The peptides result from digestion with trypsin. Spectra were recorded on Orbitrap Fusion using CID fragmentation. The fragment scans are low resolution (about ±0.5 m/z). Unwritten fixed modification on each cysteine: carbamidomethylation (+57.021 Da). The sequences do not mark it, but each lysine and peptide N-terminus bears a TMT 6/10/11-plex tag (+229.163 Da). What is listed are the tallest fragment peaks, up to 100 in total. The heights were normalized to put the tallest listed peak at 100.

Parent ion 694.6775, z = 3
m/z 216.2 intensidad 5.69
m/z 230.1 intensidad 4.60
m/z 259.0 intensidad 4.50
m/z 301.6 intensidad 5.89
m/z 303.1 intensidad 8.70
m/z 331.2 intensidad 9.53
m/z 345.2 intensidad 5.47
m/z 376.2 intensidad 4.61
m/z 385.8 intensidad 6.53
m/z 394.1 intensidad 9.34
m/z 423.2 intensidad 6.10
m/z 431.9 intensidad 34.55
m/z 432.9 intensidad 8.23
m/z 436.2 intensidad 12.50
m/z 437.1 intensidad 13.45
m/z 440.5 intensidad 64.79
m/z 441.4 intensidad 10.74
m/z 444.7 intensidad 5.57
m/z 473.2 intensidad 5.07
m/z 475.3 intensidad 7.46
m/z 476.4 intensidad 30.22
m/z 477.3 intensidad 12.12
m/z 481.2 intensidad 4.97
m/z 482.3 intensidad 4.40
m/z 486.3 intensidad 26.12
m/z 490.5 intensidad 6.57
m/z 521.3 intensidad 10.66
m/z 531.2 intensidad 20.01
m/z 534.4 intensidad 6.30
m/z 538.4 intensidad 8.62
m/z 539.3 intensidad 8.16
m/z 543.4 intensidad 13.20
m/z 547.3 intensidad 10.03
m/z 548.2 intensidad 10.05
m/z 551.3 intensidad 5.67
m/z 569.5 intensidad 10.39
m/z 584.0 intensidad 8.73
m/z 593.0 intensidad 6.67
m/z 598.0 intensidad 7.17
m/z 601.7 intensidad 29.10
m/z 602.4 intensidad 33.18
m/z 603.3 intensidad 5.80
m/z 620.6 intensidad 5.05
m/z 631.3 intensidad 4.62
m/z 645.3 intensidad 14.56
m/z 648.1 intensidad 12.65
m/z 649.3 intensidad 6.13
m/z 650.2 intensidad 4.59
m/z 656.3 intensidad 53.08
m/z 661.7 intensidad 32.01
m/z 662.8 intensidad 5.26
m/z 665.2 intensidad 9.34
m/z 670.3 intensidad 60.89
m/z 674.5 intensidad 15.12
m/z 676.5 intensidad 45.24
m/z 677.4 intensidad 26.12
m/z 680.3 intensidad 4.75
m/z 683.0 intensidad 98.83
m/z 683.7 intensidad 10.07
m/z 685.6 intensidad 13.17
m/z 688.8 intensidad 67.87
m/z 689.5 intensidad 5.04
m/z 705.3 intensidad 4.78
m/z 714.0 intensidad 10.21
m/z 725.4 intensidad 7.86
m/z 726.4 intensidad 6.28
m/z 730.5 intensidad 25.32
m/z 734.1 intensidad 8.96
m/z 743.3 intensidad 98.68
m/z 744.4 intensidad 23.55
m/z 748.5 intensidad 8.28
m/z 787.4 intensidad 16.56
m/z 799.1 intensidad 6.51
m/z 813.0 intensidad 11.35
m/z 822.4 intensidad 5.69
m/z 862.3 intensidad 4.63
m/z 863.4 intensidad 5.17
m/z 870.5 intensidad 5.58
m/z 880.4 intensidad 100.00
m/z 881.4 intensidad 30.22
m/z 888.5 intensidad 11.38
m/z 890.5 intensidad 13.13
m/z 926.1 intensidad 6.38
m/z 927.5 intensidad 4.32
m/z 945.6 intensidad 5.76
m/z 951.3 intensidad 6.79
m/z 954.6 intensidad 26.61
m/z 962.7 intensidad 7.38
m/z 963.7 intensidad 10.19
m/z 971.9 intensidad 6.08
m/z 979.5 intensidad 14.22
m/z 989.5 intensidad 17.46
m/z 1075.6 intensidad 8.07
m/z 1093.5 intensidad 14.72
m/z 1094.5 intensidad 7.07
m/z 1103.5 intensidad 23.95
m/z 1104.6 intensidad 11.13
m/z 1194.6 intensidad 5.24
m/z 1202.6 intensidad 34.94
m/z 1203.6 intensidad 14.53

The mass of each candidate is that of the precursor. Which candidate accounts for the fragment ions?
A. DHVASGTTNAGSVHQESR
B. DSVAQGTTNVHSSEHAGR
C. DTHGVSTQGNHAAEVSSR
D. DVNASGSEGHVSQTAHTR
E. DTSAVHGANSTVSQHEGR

Option: B; peptide: DSVAQGTTNVHSSEHAGR.

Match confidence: very high
Ions assigned: y3 at 303.1 | b1 at 345.2 | y4-NH3 at 423.2 | y9^2 at 490.5 | b3 at 531.2 | y10-H2O^2 at 538.4 | b9-H2O^2 at 543.4 | y10^2 at 547.3 | y5-H2O at 551.3 | y11^2 at 598.0 | b10^2 at 601.7 | b4 at 602.4 | b4 13C at 603.3 | y6 at 656.3 | b11^2 at 670.3 | p-H2O^3 at 688.8 | b12^2 at 714.0 | y7-H2O at 725.4 | b5 at 730.5 | y7 at 743.3 | y7 13C at 744.4 | b13-H2O^2 at 748.5 | b6 at 787.4 | b14-H2O^2 at 813.0 | y8-H2O at 862.3 | y8-NH3 at 863.4 | b7-H2O at 870.5 | y8 at 880.4 | y8 13C at 881.4 | b7 at 888.5 | b15^2 at 890.5 | b16^2 at 926.1 | b17^2 at 954.6 | y9 at 979.5 | b8 at 989.5 | y10 at 1093.5 | y10 13C at 1094.5 | b9 at 1103.5 | b9 13C at 1104.6 | y11 at 1194.6 | b10 at 1202.6 | b10 13C at 1203.6